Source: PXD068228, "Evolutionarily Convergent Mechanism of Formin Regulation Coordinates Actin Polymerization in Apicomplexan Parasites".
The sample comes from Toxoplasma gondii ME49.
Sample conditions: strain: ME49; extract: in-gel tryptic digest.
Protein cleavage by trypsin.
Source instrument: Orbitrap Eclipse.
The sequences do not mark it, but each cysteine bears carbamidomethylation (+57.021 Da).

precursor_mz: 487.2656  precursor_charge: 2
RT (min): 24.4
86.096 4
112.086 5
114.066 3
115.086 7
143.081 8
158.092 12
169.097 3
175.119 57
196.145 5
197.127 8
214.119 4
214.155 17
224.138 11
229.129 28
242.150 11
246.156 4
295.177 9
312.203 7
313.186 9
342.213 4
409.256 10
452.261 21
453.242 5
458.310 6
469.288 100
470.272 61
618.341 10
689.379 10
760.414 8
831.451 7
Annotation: 175.12 = y1; 246.16 = y2; 689.38 = y6; 760.41 = y7; 831.45 = y8; 143.08 = b2; 214.12 = b3; 158.09 = y1-NH3; 229.13 = y2-NH3; 115.09 = a2; 86.10 = L/I immonium; 112.09 = R-NH3 immonium
Possible peptides:
* AAAALAVCAR (secure, 98%)
Elemental formula: C40H72N14O12S | Monoisotopic mass: 972.5175 Da | Bonds covered: 5 of 9 | Residues the ladder does not order: L5-C8